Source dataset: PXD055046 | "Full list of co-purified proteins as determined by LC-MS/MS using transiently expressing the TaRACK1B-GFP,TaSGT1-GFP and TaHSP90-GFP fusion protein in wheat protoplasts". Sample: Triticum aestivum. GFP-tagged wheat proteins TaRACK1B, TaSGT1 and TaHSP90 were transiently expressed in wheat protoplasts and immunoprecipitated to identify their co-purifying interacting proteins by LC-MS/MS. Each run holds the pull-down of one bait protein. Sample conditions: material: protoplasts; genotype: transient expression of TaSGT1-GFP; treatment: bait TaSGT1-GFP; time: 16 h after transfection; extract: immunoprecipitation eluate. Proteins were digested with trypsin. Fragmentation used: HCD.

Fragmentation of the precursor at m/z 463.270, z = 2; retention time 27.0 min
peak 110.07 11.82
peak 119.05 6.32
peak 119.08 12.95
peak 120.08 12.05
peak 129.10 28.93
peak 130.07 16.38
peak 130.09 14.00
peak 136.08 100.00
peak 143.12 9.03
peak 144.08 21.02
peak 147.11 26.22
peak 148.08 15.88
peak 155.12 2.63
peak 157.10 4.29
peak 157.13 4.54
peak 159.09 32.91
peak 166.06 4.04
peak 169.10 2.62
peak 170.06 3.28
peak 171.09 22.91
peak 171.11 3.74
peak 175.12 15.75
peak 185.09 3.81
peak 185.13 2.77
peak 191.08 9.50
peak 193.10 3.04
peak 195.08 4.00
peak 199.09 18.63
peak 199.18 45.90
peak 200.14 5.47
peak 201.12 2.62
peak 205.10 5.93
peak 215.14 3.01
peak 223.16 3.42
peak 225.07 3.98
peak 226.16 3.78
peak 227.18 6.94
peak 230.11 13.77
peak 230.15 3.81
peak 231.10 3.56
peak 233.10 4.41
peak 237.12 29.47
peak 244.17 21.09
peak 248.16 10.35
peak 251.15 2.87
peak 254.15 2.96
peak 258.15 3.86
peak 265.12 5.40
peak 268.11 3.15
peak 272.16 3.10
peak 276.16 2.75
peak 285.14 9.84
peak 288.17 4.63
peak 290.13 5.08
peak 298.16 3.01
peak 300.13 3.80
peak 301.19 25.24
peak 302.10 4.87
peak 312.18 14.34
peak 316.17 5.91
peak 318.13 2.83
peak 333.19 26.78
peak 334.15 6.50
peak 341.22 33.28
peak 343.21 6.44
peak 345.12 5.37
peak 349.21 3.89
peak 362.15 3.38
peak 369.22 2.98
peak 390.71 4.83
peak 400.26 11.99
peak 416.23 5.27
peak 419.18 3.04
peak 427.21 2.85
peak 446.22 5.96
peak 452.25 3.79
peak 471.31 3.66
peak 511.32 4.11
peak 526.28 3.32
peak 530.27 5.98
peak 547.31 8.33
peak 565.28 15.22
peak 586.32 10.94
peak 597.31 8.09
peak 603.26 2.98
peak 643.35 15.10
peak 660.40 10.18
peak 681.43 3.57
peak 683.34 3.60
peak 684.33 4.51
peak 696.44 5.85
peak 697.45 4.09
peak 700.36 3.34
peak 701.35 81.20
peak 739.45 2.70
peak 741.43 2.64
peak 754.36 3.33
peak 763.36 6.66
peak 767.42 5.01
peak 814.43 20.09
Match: TQLLEPPK
Match confidence: very likely, 90%
Alternative assignments: none in contention
Monoisotopic mass: 924.5280 Da | Intensity explained: 14% | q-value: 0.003
Peak labels: 129.10 is y1-H2O, 130.09 is y1-NH3, 147.11 is y1, 226.16 is y2-H2O, 230.11 is b2, 244.17 is y2, 341.22 is y3, 452.25 is y4-H2O, 696.44 is y6